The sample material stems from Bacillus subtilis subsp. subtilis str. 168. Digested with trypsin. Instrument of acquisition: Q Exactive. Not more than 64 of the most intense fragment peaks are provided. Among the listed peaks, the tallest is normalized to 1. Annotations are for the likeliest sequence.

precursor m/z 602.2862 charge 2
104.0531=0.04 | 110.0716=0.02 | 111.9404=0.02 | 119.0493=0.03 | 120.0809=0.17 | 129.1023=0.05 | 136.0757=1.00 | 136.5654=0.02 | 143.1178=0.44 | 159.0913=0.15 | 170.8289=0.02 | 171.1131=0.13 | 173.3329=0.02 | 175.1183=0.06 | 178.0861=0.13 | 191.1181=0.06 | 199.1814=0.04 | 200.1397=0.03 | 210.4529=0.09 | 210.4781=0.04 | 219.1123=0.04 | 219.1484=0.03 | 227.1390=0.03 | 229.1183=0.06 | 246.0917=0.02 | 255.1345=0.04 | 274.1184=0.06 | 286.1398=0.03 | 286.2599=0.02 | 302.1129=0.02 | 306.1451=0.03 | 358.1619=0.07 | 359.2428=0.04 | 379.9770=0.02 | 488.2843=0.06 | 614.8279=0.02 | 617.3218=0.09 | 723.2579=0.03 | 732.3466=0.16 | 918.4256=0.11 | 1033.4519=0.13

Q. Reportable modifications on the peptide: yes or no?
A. No.

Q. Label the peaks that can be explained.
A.
143.12: a2+
159.09: imm W
171.11: b2+
175.12: y1+
286.14: b3+
358.16: y6-NH3++
359.24: y3+
488.28: y4+
617.32: y5+
732.35: y6+
918.43: y7+
1033.45: y8+

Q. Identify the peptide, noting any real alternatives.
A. GLDWDEEALR
Match probability: 99%